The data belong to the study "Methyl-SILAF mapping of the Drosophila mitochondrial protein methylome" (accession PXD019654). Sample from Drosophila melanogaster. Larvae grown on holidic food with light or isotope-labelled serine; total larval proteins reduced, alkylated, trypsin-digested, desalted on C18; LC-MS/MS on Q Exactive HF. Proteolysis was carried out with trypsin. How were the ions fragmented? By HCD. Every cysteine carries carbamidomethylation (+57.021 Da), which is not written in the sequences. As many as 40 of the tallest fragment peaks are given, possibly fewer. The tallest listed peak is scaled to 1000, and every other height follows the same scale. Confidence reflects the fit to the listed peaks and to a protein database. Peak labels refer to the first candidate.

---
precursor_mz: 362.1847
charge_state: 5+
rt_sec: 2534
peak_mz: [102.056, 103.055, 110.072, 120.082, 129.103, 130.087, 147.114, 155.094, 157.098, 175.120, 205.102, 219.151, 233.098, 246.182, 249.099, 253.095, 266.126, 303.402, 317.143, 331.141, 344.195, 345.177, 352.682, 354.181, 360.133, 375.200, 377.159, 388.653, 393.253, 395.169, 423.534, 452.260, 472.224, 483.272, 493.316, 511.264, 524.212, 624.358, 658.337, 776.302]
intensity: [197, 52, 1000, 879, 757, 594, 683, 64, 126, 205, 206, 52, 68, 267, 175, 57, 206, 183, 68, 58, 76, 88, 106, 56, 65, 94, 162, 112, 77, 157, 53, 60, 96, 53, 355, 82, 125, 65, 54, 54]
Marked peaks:
E immonium	102.056
H immonium	110.072
F immonium	120.082
y1-H2O	129.103
y1-NH3	130.087
y1	147.114
y2	246.182
b2-NH3	249.099
internal HD	253.095
b2	266.126
b5^2	331.141
b3-H2O	377.159
b6^2	388.653
y3	393.253
b3	395.169
y7^2	452.260
b11^3	472.224
internal PRQE	511.264
b4	524.212
internal PRQEF	658.337
b6	776.302
Sequence: HQEEHDKPRQEFVK [99%]
Elemental formula: C78H119N25O25
Calculated monoisotopic mass: 1805.8809 Da
Matched intensity: 74%
Source protein: Levy, isoform A (levy, Q9W1N3)
Residues: 61-74
Organism: Drosophila melanogaster
Precursor neutral mass: 1805.887 Da
Stretches of unproven order: H1-Q2, P8-E11